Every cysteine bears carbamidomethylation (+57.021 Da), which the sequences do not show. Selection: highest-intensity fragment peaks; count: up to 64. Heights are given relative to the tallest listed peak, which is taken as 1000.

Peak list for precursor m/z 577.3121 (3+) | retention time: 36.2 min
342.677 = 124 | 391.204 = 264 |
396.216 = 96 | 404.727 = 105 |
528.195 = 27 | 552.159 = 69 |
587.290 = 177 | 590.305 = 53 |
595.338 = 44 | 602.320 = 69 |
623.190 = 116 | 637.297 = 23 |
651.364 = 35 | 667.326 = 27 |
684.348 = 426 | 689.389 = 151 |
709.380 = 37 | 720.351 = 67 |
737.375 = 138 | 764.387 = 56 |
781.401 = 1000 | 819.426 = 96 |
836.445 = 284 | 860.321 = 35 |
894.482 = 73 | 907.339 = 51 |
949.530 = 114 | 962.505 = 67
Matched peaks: y4 at 587.290 | y5 at 684.348 | y5++ at 342.677 | y6 at 781.401 | y6++ at 391.204 | y7 at 894.482 | b6 at 590.305 | b7 at 737.375 | b8 at 836.445 | b9 at 949.530 | y5-NH3 at 667.326 | b7-NH3 at 720.351 | a7 at 709.380
Interpretation: ANGPLHFVIPPPREW
Certainty: 90%
Monoisotopic mass: 1728.9100 Da; Error: +2.6 ppm; Matched intensity: 73%; Bond coverage: 6 of 14; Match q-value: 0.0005; Neutral mass: 1728.914 Da; Order not shown by the fragments: A1-H6, P12-W15

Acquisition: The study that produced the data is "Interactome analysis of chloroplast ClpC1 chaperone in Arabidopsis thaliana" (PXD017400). Taxonomy: Arabidopsis thaliana. Protease used: trypsin. Data acquired on Q Exactive.